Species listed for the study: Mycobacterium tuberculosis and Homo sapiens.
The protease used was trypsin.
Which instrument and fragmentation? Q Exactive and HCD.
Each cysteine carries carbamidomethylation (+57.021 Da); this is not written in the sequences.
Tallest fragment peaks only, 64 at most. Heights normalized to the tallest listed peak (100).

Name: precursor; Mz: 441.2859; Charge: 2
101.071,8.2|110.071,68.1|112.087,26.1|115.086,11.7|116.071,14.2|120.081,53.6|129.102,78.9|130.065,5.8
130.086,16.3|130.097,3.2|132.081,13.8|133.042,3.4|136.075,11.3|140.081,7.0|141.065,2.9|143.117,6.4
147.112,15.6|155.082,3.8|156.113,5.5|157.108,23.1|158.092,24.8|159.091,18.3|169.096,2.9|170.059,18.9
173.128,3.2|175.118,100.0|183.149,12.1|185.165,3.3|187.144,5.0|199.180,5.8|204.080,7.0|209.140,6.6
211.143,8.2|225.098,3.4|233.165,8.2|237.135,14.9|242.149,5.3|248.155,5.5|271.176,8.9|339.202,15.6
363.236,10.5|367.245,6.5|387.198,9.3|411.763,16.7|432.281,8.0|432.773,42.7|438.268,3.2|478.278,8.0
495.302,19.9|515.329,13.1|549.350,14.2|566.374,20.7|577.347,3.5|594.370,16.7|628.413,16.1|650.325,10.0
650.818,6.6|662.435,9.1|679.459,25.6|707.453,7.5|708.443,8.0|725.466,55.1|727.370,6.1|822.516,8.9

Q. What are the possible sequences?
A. RPLQVLR [almost certain]

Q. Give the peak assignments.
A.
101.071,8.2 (Imm-Q)|110.071,68.1 (?)|112.087,26.1 (Imm-R-NH3)|115.086,11.7 (?)|116.071,14.2 (?)|120.081,53.6 (?)|129.102,78.9 (?)|130.065,5.8 (?)
130.086,16.3 (?)|130.097,3.2 (?)|132.081,13.8 (?)|133.042,3.4 (?)|136.075,11.3 (?)|140.081,7.0 (?)|141.065,2.9 (?)|143.117,6.4 (?)
147.112,15.6 (?)|155.082,3.8 (?)|156.113,5.5 (?)|157.108,23.1 (y1-H2O)|158.092,24.8 (y1-NH3)|159.091,18.3 (?)|169.096,2.9 (?)|170.059,18.9 (?)
173.128,3.2 (?)|175.118,100.0 (y1)|183.149,12.1 (?)|185.165,3.3 (?)|187.144,5.0 (?)|199.180,5.8 (?)|204.080,7.0 (?)|209.140,6.6 (?)
211.143,8.2 (?)|225.098,3.4 (?)|233.165,8.2 (?)|237.135,14.9 (b2-NH3)|242.149,5.3 (?)|248.155,5.5 (b4++)|271.176,8.9 (y2-NH3)|339.202,15.6 (PLQ internal)
363.236,10.5 (y6++)|367.245,6.5 (b3)|387.198,9.3 (?)|411.763,16.7 (?)|432.281,8.0 (prec-H2O++)|432.773,42.7 (prec-NH3++)|438.268,3.2 (PLQV internal)|478.278,8.0 (b4-NH3)
495.302,19.9 (b4)|515.329,13.1 (y4)|549.350,14.2 (?)|566.374,20.7 (a5)|577.347,3.5 (b5-NH3)|594.370,16.7 (b5)|628.413,16.1 (y5)|650.325,10.0 (?)
650.818,6.6 (?)|662.435,9.1 (?)|679.459,25.6 (a6)|707.453,7.5 (b6)|708.443,8.0 (y6-NH3)|725.466,55.1 (y6)|727.370,6.1 (?)|822.516,8.9 (?)

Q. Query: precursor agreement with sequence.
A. The calculated m/z comes out at 441.2876, for an error of -3.9 ppm.